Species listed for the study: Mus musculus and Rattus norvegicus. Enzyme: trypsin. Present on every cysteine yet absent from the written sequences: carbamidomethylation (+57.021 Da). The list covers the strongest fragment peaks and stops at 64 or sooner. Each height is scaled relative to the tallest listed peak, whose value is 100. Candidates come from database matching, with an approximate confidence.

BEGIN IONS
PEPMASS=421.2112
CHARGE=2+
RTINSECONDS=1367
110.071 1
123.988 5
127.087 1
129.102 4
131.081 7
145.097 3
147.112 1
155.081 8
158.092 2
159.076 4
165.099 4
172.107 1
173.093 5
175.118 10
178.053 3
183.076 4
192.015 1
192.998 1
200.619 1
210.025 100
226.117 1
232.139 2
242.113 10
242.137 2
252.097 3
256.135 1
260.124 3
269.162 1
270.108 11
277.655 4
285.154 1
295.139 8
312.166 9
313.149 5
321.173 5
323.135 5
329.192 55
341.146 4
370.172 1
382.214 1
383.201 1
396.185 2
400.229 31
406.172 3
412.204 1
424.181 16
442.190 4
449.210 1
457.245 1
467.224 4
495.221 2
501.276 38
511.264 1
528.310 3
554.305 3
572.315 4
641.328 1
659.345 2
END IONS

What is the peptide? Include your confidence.
[Gln->pyro-Glu]-QASATAPGR
Certainty: 99%

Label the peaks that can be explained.
y1: 175.12
y2: 232.14
y3: 329.19
y4: 400.23
y4(2+): 200.62
y5: 501.28
y6: 572.32
y7: 659.35
b2: 183.08
b3: 270.11
b4: 341.15
b5: 442.19
y1-NH3: 158.09
y3-NH3: 312.17
y4-H2O: 382.21
y4-NH3: 383.20
y5-H2O(2+): 242.14
y6-H2O: 554.31
y6-H2O(2+): 277.66
y7-H2O: 641.33
y7-H2O(2+): 321.17
b3-H2O: 252.10
b4-H2O: 323.14
b5-H2O: 424.18
b6-H2O: 495.22
a2: 155.08
a3: 242.11
a4: 313.15
prec-H2O(2+): 412.20
internal AS-CO: 131.08
internal AT-CO: 145.10
internal AS: 159.08
internal AT: 173.09
internal APG: 226.12
internal SAT: 260.12

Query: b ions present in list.
b2, b3, b4 and b5.

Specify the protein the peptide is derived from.
Protein bassoon (Bsn, O88737, Mus musculus), residues 95 to 103 (shared; other genes: 1).

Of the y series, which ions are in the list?
y1, y2, y3, y4, y5, y6 and y7.

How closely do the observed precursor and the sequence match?
From the calculated m/z, 421.2118, an error of -1.3 ppm follows.